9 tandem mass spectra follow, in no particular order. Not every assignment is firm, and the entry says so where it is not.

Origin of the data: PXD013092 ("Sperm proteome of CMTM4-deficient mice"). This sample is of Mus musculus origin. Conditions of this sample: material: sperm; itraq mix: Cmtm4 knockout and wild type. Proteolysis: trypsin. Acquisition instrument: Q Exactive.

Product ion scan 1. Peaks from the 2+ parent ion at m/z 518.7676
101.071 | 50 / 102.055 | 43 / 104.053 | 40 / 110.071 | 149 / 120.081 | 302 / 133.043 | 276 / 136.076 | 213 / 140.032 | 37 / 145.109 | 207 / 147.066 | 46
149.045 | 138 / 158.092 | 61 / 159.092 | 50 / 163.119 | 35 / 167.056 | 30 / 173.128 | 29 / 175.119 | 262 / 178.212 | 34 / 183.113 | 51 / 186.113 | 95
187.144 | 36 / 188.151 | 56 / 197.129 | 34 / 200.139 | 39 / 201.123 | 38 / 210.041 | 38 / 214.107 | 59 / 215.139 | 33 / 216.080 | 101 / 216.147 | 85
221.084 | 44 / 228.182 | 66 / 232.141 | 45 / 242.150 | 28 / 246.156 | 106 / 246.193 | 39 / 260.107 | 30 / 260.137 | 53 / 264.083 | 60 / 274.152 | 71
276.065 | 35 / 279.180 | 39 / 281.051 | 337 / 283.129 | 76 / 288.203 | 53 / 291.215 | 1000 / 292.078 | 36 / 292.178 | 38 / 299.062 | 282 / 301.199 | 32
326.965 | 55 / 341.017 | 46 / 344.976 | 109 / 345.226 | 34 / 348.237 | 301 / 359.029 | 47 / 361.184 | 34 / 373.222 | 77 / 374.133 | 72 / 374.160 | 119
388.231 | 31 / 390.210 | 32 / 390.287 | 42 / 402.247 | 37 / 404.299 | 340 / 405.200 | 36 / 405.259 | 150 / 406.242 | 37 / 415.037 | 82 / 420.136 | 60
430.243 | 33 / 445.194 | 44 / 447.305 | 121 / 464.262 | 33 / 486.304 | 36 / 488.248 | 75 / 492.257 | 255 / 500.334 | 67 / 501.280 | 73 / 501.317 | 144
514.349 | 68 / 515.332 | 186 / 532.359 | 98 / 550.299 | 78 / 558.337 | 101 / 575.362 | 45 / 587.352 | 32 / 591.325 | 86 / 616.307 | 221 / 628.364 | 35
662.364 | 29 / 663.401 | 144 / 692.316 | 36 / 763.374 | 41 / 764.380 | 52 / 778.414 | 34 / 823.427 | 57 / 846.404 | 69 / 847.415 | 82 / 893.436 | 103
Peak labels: nothing assigned
Sequences that fit: none found

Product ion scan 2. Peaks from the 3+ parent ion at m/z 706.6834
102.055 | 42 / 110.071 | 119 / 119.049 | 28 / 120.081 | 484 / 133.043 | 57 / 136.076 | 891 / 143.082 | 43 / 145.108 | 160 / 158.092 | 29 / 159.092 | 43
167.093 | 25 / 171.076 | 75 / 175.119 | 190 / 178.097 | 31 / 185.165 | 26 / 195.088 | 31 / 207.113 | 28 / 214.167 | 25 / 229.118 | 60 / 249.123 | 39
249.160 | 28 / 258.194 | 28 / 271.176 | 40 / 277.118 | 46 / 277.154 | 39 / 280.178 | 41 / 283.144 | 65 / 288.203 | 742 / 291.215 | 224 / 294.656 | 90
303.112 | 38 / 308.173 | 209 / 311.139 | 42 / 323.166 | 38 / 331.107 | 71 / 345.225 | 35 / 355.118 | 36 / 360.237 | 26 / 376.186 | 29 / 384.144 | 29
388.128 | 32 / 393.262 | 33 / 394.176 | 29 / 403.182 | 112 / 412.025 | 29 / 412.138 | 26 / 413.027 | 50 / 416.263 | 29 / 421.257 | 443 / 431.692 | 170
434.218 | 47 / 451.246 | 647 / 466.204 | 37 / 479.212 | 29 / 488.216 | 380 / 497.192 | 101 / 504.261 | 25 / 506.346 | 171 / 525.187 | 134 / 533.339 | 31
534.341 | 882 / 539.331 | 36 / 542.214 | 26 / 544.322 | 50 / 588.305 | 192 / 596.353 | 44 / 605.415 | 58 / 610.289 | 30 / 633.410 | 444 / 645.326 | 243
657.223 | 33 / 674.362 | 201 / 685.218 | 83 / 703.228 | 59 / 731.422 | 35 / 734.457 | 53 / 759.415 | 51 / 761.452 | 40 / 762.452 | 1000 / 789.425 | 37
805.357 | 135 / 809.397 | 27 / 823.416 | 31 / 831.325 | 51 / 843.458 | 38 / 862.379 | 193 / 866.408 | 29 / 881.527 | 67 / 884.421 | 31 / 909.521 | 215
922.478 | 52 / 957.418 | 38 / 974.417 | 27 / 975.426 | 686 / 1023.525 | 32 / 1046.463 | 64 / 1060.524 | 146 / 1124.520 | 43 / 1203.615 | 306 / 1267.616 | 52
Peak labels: nothing assigned
Sequences that fit: not identified

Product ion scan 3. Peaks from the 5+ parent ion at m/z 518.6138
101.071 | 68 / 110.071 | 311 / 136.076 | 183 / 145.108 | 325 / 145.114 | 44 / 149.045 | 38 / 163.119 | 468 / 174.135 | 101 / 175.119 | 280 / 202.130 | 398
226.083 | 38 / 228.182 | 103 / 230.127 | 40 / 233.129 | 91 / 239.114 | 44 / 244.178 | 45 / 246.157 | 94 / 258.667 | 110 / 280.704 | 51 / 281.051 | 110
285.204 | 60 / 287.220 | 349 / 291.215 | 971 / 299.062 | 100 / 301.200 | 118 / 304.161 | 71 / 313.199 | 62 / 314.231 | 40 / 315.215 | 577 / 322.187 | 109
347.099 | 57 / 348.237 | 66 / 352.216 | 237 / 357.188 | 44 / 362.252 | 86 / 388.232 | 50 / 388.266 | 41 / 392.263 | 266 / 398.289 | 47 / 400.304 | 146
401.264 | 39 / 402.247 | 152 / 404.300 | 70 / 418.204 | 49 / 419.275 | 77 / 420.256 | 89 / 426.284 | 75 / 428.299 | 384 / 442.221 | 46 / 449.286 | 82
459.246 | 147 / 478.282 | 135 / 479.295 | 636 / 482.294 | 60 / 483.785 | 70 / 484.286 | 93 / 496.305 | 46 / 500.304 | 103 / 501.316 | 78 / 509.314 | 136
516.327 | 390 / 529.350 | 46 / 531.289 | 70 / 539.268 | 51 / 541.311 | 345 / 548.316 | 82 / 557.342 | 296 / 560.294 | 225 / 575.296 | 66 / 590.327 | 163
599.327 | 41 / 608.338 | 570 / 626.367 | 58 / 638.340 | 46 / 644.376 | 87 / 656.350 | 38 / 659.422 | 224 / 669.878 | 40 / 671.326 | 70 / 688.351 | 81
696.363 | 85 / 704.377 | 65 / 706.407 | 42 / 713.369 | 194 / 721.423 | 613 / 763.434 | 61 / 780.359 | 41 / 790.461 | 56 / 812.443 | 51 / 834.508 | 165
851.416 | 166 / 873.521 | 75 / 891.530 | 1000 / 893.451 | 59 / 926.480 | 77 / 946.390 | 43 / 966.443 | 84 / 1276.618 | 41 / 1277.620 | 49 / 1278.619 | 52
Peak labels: nothing assigned
Sequences that fit: none found

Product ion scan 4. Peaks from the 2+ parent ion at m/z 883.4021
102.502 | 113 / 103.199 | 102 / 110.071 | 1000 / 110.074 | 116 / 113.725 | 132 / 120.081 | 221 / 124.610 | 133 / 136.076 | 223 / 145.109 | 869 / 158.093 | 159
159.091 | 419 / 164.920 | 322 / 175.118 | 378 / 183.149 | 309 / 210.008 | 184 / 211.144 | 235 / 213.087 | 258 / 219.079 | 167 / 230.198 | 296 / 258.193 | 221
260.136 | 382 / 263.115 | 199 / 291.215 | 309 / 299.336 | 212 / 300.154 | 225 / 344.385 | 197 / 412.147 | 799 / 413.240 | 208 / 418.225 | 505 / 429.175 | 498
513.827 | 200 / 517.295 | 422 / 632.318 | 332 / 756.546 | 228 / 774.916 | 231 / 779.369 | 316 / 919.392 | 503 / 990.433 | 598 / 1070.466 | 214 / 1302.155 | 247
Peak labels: nothing assigned
Sequences that fit: unknown

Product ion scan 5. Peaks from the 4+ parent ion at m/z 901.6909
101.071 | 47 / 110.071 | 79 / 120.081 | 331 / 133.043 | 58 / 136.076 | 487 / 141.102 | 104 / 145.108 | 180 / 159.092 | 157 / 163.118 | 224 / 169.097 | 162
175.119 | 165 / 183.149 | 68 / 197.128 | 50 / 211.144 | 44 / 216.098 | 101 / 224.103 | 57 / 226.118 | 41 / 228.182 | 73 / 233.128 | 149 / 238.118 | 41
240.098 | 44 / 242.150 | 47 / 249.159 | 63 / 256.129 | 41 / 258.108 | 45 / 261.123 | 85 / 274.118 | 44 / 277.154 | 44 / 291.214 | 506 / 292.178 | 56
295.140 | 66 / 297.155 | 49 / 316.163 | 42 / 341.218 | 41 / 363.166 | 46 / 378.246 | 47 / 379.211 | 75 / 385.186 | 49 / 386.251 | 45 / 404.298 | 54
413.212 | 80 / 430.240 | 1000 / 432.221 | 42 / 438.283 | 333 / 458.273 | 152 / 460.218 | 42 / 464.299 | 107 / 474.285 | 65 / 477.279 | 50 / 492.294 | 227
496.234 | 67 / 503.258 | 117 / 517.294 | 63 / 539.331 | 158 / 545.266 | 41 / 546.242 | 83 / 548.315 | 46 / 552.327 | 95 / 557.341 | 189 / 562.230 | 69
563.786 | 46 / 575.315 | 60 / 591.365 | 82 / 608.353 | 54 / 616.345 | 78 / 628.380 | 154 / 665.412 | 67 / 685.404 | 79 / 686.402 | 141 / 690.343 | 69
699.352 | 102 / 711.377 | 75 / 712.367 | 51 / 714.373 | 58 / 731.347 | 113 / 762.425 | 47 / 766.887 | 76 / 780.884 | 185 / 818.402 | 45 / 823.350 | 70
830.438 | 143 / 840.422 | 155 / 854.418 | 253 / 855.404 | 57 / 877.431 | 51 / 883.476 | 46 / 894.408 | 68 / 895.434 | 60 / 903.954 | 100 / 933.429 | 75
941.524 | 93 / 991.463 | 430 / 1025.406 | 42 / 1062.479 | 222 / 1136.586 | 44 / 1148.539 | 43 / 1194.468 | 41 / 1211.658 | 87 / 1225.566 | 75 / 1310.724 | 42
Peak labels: nothing assigned
Sequences that fit: unknown

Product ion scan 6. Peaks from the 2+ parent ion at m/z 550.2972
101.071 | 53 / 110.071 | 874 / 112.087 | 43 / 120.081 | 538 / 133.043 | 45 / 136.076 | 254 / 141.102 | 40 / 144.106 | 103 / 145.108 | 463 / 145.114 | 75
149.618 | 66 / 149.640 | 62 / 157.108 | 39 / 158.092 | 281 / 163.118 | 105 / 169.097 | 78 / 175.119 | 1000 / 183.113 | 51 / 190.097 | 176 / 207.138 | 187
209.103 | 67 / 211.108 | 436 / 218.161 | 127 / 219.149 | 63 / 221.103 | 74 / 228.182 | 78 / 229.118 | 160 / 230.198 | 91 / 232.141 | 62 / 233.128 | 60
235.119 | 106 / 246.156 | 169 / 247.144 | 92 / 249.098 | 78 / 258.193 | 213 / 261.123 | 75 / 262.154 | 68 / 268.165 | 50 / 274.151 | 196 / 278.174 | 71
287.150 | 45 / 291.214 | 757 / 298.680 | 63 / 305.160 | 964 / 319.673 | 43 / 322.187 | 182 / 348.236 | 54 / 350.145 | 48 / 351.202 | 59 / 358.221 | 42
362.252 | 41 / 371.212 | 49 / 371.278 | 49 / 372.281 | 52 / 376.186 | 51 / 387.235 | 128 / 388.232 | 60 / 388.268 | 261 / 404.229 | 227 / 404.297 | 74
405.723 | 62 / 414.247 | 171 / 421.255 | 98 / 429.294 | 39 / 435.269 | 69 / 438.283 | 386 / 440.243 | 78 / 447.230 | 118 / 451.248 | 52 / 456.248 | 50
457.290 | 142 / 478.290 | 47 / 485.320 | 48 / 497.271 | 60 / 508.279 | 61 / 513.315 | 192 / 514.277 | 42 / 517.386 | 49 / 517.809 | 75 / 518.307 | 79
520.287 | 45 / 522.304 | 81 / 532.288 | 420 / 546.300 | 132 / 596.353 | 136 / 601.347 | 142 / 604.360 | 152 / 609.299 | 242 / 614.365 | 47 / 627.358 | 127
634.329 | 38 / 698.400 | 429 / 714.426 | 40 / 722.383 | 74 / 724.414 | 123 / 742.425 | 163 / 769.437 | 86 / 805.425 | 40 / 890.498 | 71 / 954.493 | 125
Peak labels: nothing assigned
Sequences that fit: no confident match

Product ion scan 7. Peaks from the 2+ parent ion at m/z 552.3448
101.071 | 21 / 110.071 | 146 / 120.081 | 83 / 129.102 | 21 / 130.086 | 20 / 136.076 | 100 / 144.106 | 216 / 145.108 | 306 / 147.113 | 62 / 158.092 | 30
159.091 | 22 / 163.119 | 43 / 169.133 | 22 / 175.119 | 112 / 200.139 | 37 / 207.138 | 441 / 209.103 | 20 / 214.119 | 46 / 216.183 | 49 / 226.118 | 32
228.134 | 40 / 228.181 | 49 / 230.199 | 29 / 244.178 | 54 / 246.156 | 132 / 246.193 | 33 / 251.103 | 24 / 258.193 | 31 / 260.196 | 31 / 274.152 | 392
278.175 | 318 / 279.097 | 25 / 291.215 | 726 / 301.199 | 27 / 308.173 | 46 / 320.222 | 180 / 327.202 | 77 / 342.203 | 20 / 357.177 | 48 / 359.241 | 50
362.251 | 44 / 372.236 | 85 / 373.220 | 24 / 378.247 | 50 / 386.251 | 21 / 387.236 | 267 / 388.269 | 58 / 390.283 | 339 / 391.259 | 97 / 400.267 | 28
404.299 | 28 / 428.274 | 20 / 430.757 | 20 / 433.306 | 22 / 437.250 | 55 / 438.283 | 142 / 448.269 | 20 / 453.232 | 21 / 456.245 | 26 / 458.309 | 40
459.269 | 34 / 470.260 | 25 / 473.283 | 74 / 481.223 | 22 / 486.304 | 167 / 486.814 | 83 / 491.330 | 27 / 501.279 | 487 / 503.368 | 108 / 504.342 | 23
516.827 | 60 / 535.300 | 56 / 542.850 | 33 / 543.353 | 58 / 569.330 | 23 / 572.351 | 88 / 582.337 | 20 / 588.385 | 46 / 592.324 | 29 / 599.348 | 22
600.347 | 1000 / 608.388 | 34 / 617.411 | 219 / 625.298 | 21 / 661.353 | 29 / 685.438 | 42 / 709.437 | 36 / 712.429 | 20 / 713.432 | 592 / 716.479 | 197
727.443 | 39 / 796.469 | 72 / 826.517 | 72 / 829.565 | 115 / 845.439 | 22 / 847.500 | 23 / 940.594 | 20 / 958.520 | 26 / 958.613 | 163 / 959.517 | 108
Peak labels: nothing assigned
Sequences that fit: no peptide assigned

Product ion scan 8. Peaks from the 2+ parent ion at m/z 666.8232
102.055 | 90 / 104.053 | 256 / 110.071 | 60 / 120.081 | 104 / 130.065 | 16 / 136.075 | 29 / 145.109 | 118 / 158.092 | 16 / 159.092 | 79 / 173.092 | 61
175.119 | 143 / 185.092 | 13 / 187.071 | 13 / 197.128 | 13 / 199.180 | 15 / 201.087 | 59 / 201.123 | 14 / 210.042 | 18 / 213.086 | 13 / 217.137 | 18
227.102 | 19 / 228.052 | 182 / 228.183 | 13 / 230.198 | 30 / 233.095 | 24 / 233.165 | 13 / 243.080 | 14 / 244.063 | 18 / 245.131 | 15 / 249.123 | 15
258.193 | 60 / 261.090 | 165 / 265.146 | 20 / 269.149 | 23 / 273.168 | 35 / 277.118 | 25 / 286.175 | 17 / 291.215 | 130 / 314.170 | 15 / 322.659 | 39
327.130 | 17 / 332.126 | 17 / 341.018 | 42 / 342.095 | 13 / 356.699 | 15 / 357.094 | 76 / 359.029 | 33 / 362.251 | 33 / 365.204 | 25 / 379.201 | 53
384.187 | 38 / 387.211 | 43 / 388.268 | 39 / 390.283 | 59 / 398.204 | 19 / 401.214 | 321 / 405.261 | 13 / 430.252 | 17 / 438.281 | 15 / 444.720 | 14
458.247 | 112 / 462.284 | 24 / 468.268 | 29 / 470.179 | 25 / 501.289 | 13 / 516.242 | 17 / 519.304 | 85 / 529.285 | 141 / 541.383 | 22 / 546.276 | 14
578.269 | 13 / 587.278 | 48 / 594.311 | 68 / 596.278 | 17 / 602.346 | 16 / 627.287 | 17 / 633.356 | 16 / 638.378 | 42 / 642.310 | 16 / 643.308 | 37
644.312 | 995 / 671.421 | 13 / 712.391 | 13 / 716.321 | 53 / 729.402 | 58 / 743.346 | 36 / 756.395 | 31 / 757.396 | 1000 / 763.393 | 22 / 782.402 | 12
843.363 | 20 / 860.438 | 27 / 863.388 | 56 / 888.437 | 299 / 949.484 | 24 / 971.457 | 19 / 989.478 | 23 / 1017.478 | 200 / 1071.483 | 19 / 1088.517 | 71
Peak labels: nothing assigned
Sequences that fit: unassigned

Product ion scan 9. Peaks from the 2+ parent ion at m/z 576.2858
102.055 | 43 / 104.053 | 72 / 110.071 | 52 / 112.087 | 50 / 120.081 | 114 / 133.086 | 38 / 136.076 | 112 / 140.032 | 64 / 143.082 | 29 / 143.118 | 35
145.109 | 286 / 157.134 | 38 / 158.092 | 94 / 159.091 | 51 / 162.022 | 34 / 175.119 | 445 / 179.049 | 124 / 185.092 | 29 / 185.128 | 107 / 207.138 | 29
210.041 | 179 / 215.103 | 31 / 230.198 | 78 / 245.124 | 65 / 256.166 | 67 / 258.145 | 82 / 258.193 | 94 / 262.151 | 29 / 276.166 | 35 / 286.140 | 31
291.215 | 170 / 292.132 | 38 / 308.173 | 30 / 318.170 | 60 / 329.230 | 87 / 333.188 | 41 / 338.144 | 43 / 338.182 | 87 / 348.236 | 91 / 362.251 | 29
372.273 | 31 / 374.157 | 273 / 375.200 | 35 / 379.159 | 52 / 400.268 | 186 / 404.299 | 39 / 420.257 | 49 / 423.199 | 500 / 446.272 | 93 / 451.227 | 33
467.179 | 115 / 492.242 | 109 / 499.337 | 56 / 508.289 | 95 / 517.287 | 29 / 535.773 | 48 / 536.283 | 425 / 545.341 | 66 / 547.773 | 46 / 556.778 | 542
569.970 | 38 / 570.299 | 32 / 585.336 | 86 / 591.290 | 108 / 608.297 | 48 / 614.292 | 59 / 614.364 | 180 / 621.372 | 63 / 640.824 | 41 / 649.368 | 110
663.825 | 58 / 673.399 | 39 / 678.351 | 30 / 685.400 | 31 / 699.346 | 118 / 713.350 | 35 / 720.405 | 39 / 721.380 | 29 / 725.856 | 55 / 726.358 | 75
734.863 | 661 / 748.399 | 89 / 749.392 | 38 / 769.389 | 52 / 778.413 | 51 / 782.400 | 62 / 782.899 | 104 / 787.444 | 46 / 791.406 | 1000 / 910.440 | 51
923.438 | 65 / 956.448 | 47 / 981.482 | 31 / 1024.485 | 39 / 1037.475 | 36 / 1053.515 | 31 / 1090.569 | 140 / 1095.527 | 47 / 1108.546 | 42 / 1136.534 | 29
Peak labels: nothing assigned
Sequences that fit: unknown